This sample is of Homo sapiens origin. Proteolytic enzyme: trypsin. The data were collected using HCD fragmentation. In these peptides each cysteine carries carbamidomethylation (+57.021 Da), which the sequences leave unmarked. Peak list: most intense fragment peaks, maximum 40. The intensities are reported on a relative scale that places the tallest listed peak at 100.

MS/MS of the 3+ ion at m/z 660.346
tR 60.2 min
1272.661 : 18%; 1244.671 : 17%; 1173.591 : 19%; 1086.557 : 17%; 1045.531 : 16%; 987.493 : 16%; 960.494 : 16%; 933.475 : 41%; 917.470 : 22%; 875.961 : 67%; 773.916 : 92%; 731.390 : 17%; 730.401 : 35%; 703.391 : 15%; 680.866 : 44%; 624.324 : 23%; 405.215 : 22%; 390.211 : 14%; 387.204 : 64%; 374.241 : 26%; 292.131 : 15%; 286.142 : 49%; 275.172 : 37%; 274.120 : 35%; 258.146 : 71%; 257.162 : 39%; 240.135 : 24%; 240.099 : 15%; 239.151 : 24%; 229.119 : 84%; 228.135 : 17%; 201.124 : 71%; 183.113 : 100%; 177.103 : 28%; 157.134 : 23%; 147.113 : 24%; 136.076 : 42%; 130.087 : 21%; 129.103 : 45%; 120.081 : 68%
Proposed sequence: LDGFSVLMRAMQQQVQK
P(correct): 99%
Alternatives: none
Mods: none | Calculated monoisotopic mass: 1978.0128 Da | Protein match: Hsp70-binding protein 1 (HSPBP1, Q9NZL4) | Position in protein: 229-245 | Organism: Homo sapiens | Observed mass: 1978.016 Da
Assignments:
  120.081 Imm-F
  129.103 y1-H2O
  130.087 y1-NH3
  147.113 y1
  201.124 a2
  228.135 internal QV
  229.119 b2
  257.162 y2-H2O
  258.146 a3
  274.120 internal GFS-H2O
  275.172 y2
  286.142 b3
  292.131 internal GFS
  374.241 y3
  624.324 y10^2+
  680.866 y11^2+
  730.401 y12^2+
  773.916 y13^2+
  875.961 y15^2+
  933.475 y16^2+
  960.494 y8